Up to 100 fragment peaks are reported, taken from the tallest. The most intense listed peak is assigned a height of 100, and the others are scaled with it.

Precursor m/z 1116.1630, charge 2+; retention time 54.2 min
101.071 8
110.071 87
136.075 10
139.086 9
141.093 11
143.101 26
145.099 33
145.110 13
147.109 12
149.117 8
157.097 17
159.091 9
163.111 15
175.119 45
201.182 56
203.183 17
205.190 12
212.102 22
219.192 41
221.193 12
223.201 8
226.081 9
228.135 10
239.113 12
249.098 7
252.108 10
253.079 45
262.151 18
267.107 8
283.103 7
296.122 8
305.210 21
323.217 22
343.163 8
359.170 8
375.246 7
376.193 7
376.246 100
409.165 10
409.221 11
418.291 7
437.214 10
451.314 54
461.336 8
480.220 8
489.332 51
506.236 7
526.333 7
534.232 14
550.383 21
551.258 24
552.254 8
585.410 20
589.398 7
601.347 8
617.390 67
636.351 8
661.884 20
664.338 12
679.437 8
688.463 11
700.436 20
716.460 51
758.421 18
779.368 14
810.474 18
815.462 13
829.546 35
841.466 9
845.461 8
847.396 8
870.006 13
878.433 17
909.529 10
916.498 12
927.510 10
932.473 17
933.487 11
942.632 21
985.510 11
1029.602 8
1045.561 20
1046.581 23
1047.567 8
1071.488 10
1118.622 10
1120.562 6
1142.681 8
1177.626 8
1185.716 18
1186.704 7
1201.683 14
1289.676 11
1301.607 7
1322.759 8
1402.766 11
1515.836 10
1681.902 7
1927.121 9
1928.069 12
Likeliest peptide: (+304.21)-AIQVILGDAHVMEVK(+304.21), probability 0.99
Modified residues: an iTRAQ 8-plex tag on the N-terminus and an iTRAQ 8-plex tag on K15 | Formula: C86[13C]14H171N25[15N]2O27S | Calculated mass: 2230.2969 Da | Mass error: +6.5 ppm | Explained intensity: 42% | Observed mass: 2230.311 Da
Ions assigned:
* 101.071 = Imm-Q
* 110.071 = Imm-H
* 305.210 = intact tag
* 376.246 = b1
* 451.314 = y1
* 461.336 = a2
* 489.332 = b2
* 550.383 = y2
* 589.398 = a3
* 617.390 = b3
* 636.351 = y9-H2O^2+
* 661.884 = b10^2+
* 679.437 = y3
* 688.463 = a4
* 716.460 = b4
* 758.421 = y11^2+
* 810.474 = y4
* 829.546 = b5
* 841.466 = b13^2+
* 909.529 = y5
* 942.632 = b6
* 1046.581 = y6
* 1185.716 = b9
* 1289.676 = y9
* 1322.759 = b10
* 1402.766 = y10
* 1515.836 = y11
* 1681.902 = b13

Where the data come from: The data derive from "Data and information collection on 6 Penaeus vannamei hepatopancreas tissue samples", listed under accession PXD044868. Origin (species): Penaeus vannamei. Experimental condition: material: hepatopancreas; treatment: white spot syndrome virus infection; time: 12 h post infection. The proteins had been digested by trypsin. Instrument used: Q Exactive HF.